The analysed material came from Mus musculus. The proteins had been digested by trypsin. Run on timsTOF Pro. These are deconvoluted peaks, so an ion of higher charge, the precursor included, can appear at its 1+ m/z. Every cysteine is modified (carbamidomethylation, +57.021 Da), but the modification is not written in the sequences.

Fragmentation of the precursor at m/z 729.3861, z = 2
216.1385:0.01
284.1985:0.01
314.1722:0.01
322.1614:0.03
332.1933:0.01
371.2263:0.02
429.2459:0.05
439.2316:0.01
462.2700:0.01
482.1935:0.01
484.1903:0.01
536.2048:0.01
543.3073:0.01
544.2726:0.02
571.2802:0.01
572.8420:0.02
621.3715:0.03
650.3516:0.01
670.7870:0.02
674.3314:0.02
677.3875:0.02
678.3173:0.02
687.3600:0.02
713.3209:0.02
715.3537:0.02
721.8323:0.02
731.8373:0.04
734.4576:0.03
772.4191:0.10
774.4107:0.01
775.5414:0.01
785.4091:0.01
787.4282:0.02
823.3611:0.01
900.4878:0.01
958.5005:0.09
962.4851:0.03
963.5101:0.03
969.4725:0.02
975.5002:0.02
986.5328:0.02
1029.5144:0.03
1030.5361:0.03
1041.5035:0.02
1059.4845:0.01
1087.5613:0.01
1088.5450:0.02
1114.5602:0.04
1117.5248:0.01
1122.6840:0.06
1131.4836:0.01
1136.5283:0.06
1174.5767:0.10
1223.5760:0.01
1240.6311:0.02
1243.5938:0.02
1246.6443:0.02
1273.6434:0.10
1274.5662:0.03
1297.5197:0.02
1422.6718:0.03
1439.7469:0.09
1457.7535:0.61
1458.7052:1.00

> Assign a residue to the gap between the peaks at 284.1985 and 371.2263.
The gap equals 87.0278 and corresponds to serine (S), which has a residue mass of 87.0320.

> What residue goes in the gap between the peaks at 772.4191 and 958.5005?
Difference 186.0814, in line with tryptophan (W) (residue mass 186.0793).

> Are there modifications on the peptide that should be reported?
Yes, the peptide is modified: hydroxyisobutyrylation on K7.

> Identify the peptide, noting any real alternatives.
#1 ALVSEWK[+86.0368]EPQGK, 90%

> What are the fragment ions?
mz,ion
332.1933,y3 +QGK
429.2459,y4 +P
772.4191,y6 +K[+86.0368]E
958.5005,y7 +W
1087.5613,y8 +E
544.2726,y8^2
1174.5767,y9 +S
1273.6434,y10 +V
284.1985,b3 +ALV
371.2263,b4 +S
900.4878,b7 +EWK[+86.0368]
1029.5144,b8 +E

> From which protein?
DNA damage-binding protein 1 (Ddb1, Q3U1J4), residues 485 to 496.